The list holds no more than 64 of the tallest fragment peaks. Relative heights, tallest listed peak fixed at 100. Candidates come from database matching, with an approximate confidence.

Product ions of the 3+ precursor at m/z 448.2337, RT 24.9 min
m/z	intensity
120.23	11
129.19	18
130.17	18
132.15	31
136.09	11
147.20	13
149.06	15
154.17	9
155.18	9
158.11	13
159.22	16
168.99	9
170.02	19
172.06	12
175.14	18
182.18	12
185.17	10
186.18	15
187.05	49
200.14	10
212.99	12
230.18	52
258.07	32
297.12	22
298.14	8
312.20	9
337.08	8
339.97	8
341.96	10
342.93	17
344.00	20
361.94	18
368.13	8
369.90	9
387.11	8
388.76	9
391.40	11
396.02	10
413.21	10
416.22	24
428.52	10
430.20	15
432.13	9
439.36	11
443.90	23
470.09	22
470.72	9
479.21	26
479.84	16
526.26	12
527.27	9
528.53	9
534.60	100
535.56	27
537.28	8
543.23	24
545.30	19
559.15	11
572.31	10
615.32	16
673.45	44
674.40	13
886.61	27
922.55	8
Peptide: AWQANVTRPGDK, probability 99%
Chemical formula: C58H91N19O18; Mass error: +0.2 ppm; Intensity explained: 40%; Bond coverage: 8 of 11; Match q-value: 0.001; Residues the ladder does not order: A1-W2, P9-D11
Peak labels: y1 147.20 | y4 416.22 | y5 572.31 | y6 673.45 | y7²⁺ 387.11 | y8 886.61 | y8²⁺ 443.90 | y9²⁺ 479.21 | b2 258.07 | y1-H2O 129.19 | y10-H2O²⁺ 534.60 | b3-H2O 368.13 | a2 230.18 | y10²⁺ or a5 543.23 | imm. W 159.22 | y6 iso1 674.40

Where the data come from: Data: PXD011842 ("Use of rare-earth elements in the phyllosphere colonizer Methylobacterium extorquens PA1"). The sample under study is from Methylorubrum extorquens PA1. Sample conditions: strain: PA1; material: bacterial cells; setting: in planta (Arabidopsis thaliana phyllosphere). Enzymatic digestion was performed using trypsin. The instrument in this experiment was Orbitrap Fusion; ions were fragmented by HCD. Fragment m/z values are accurate only to about 0.5.